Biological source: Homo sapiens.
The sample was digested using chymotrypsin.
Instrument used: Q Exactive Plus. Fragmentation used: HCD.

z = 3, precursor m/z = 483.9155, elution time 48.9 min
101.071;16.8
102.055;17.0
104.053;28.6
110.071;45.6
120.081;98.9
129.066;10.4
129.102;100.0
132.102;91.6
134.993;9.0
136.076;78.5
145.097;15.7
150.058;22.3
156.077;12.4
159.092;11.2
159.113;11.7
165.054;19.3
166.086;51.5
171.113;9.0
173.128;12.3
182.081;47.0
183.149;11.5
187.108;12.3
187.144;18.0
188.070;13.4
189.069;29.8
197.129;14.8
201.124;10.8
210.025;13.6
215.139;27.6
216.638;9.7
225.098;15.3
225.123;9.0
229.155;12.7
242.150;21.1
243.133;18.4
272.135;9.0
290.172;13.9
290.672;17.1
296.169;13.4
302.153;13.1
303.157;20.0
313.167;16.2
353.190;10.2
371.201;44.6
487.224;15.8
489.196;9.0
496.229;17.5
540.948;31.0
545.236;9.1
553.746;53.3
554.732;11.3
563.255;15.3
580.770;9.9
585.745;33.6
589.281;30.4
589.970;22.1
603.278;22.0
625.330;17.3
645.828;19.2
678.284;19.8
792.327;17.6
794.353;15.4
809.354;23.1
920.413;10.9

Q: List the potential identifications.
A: RDYQDNKADVIL - very high

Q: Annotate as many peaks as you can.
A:
imm. Q 101.071
y1 132.102
imm. Y 136.076
b2 272.135
b8-H2O^2 487.224
b8^2 496.229
b9-NH3^2 545.236
b9^2 553.746
b4 563.255
b10^2 603.278
b5 678.284
b6 792.327
b7 920.413

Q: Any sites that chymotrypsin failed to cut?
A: The missed-cleavage count is 1, with no cut after Y3.

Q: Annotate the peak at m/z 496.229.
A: You are looking at b8^2 at m/z 496.229, which corresponds to the first 8 residues (RDYQDNKA), charge 2+.